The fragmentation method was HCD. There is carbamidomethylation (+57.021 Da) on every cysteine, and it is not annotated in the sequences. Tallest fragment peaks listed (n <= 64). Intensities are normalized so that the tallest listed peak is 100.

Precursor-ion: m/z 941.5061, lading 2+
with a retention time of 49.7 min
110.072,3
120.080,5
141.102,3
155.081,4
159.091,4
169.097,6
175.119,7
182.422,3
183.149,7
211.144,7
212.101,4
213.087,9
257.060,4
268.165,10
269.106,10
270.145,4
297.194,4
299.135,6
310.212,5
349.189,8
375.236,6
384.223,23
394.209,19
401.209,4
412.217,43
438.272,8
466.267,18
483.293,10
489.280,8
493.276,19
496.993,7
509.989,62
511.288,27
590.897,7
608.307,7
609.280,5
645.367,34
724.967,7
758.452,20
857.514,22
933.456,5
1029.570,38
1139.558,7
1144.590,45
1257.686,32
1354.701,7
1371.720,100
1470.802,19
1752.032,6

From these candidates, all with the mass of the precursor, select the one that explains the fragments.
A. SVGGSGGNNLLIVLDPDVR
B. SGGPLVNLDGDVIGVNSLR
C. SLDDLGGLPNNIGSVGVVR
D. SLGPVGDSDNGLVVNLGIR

B
How many b and y ions match? 1 for A, 14 for B, 1 for C and 3 for D.

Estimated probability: 0.99
Annotated peaks:
mz,ion
175.119,y1
375.236,y3
489.280,y4
645.367,y6
758.452,y7
857.514,y8
1029.570,y10
1144.590,y11
1257.686,y12
1371.720,y13
1470.802,y14
299.135,b4
412.217,b5
511.288,b6
1354.701,y13-NH3
394.209,b5-H2O
493.276,b6-H2O
608.307,b7-NH3
384.223,a5
483.293,a6
155.081,int(GP)
183.149,int(PL-CO)
211.144,int(PL)
268.165,int(GPL)
310.212,int(PLV)